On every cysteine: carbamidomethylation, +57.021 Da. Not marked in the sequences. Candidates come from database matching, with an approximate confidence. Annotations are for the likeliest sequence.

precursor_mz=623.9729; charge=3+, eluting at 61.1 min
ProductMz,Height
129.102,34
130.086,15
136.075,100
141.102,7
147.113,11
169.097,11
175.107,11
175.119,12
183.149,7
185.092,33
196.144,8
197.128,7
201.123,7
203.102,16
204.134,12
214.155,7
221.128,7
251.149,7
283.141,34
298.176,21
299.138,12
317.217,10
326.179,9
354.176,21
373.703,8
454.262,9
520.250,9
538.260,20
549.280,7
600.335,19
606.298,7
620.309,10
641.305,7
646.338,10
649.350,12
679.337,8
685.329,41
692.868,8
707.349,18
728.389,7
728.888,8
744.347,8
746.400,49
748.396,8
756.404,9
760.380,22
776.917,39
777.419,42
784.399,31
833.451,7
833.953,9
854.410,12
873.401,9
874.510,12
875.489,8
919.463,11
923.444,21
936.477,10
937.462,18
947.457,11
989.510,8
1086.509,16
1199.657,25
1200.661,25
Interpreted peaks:
- 129.102: y1-H2O
- 130.086: y1-NH3
- 136.075: imm. Y
- 147.113: y1
- 204.134: y2
- 251.149: b2
- 317.217: y3
- 520.250: b5-H2O
- 538.260: b5
- 646.338: y6
- 685.329: b6
- 744.347: y13-NH3++
- 756.404: a7
- 760.380: y7
- 784.399: b7
- 919.463: a8
- 923.444: y8
- 947.457: b8
- 1086.509: y9
Match: HIDTAFVYYNEEAIGK
P(correct): 0.99
PTMs: none
Calculated monoisotopic mass: 1868.8945 Da
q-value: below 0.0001
Source protein: NADP-dependent oxidoreductase domain-containing protein (100116032, A0A7M7G397)
Species: Nasonia vitripennis
Measured neutral mass: 1868.897 Da
Order not fixed by the main ion series: H1-I2, D3-A5, E11-A13

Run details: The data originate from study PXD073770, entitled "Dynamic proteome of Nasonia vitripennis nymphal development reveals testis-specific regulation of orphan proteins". Taxon: Nasonia vitripennis. Digestion of the proteins employed trypsin. Instrument for these spectra: Q Exactive HF.